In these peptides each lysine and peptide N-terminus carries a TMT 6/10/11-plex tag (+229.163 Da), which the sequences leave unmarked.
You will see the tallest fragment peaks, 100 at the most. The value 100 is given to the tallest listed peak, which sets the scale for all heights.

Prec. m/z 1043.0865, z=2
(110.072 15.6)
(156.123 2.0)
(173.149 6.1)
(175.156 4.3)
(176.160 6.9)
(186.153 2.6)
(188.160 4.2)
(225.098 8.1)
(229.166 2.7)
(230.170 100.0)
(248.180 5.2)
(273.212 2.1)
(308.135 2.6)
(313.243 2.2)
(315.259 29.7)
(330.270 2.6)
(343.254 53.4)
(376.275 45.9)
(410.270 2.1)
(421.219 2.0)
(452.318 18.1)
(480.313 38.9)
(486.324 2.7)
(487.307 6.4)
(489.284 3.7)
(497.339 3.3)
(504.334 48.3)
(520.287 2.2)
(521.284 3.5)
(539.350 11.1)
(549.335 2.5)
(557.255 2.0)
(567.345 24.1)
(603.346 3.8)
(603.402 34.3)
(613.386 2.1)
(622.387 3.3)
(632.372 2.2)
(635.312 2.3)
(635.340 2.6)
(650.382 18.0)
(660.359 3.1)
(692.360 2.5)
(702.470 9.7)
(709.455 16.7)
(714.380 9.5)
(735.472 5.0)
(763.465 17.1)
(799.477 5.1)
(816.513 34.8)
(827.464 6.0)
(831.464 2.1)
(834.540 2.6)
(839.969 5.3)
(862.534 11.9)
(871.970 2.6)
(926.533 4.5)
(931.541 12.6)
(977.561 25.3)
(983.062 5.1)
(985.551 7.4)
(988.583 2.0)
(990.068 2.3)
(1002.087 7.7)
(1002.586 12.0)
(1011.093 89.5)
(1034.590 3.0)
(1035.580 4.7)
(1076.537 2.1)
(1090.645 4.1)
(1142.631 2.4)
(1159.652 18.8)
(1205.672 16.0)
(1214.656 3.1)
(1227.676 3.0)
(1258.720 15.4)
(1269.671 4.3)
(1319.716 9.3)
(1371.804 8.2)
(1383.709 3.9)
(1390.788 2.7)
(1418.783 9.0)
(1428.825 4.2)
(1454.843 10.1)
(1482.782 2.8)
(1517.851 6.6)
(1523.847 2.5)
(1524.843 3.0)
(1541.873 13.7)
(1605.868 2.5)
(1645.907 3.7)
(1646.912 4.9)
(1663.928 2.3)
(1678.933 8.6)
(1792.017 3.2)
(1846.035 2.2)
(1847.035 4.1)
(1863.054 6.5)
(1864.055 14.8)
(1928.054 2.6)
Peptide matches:
1) LHSM(+15.99)IVDLDNVVQK - confident
Modifications: oxidation on M4
Theoretical neutral mass: 2084.1706 Da
Precursor mass error: -5.8 ppm
Share of listed intensity explained: 80%
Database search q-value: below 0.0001
Neutral mass: 2084.158 Da
Order not fixed by the main ion series: none
Labelled peaks:
ion	m/z
y(1)	376.275
y(2)	504.334
y(3)	603.402
y(4)	702.470
y(5)	816.513
y(6)	931.541
y(8)	1159.652
y(9)	1258.720
y(10)	1371.804
y(12)	1605.868
y(13) 2+	871.970
b(1)	343.254
b(2)	480.313
b(3)	567.345
b(4)	714.380
b(5)	827.464
b(6)	926.533
b(7) 2+	521.284
b(9)	1269.671
b(9) 2+	635.340
b(10)	1383.709
b(10) 2+	692.360
b(11)	1482.782
y(2)-H2O	486.324
y(2)-NH3	487.307
y(8)-NH3	1142.631
y(11)-CH4SO	1454.843
y(12)-CH4SO	1541.873
y(13)-CH4SO	1678.933
y(13)-CH4SO 2+	839.969
b(3)-H2O	549.335
b(4)-CH4SO	650.382
b(5)-CH4SO	763.465
b(6)-CH4SO	862.534
b(7)-CH4SO	977.561
b(8)-CH4SO	1090.645
b(9)-CH4SO	1205.672
b(10)-CH4SO	1319.716
b(11)-CH4SO	1418.783
b(12)-CH4SO	1517.851
b(13)-CH4SO	1645.907
a(1)	315.259
a(2)	452.318
a(3)	539.350
precursor-CH4SO 2+	1011.093
internal HS	225.098
imm. H	110.072
cleaved tag	230.170
b(13)-CH4SO isotope	1646.912

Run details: Sample species: Equus caballus. Recorded for this sample: strain: Warmblood; material: gluteus medius muscle; mixed groups: myofibrillar myopathy and control horses in one TMT10 set; extract: RIPA buffer protein extract, tryptic peptides. Digested with trypsin. The mass spectrometer used for acquisition was Q Exactive HF.